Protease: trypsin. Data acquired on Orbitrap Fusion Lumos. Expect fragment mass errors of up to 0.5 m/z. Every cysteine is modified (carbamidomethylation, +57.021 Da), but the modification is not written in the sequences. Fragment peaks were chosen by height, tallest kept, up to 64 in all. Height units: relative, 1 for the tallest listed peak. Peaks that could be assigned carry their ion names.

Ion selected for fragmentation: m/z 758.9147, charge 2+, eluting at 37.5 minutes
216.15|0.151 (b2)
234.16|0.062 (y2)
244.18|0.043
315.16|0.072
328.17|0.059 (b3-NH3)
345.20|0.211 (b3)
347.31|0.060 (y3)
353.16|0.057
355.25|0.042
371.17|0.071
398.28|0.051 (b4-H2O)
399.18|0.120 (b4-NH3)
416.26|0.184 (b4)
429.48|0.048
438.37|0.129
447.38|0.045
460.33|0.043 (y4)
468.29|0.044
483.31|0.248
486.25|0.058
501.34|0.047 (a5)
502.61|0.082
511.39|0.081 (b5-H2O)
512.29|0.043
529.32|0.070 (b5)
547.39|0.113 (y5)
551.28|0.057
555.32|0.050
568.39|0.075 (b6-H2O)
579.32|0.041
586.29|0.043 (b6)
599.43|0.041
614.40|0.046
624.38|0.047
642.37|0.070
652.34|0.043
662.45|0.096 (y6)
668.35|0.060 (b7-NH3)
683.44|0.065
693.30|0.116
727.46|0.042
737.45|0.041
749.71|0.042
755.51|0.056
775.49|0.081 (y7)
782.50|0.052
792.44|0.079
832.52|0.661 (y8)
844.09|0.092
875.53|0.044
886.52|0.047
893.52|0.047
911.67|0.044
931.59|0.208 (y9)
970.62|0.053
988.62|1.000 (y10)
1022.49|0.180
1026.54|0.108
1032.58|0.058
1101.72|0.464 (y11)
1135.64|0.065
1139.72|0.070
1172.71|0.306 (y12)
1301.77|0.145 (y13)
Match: TNEALGVGLDSLLSK (99%)
Modifications: none; Precursor mass error: +0.3 ppm; Intensity explained: 62%; Order taken from the database: T1-N2, S14-K15